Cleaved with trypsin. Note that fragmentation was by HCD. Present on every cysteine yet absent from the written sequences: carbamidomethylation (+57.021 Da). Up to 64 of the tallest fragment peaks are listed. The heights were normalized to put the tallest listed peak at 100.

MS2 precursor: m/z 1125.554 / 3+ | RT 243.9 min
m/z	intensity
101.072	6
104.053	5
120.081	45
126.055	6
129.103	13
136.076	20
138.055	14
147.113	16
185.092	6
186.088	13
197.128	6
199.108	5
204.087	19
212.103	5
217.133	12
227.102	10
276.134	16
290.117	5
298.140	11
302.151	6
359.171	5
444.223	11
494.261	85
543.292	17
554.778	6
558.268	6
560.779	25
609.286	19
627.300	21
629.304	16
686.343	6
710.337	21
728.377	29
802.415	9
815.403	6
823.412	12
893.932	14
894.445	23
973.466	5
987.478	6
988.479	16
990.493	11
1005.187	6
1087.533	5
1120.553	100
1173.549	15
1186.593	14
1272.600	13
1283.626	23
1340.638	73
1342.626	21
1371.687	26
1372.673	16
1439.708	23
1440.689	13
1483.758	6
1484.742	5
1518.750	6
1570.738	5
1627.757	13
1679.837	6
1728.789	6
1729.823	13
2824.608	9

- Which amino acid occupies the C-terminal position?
  K, that is, lysine.

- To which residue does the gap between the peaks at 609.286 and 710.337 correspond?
  The step is 101.051; threonine (T) has residue mass 101.048 and matches it.

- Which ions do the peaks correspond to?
  * 147.113 = y(1) +K
* 199.108 = y(3)(2+) +SY
* 494.261 = y(4) +P
* 609.286 = y(5) +D
* 710.337 = y(6) +T
* 823.412 = y(7) +L
* 894.445 = y(8) +A
* 1120.553 = y(10) +PE
* 560.779 = y(10)(2+)
* 1283.626 = y(11) +Y
* 1340.638 = y(12) +G
* 1439.708 = y(13) +V
* 1570.738 = y(14) +M
* 1627.757 = y(15) +G
* 1728.789 = y(16) +T
* 186.088 = b(2) +GQ
* 558.268 = b(6)
* 629.304 = b(7) +A
* 728.377 = b(8) +V
* 815.403 = b(9) +S
* 987.478 = b(11) +TA
* 1173.549 = b(13) +GE
* 1272.600 = b(14) +V
* 1371.687 = b(15) +V
* 1518.750 = b(16) +F
* 129.103 = y(1)-H2O
* 1729.823 = b(18)-H2O
* 185.092 = internal-PS
* 227.102 = internal-PE
* 276.134 = internal-FQ
* 290.117 = internal-TGM
* 298.140 = internal-PEA
* 302.151 = internal-PFG
* 444.223 = internal-PFGAA
* 543.292 = internal-PFGAAV
* 627.300 = internal-PEALTD
* 101.072 = Imm-Q
* 104.053 = Imm-M
* 120.081 = Imm-F
* 136.076 = Imm-Y

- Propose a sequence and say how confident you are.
  GQPFGAAVSTAGEVVFQTGMVGYPEALTDPSYK - 0.99

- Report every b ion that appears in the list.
  b2, b6, b7, b8, b9, b11, b13, b14, b15 and b16.

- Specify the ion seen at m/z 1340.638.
  m/z 1340.638 is due to y(12), that is, the last 12 residues (GYPEALTDPSYK), charge 1+.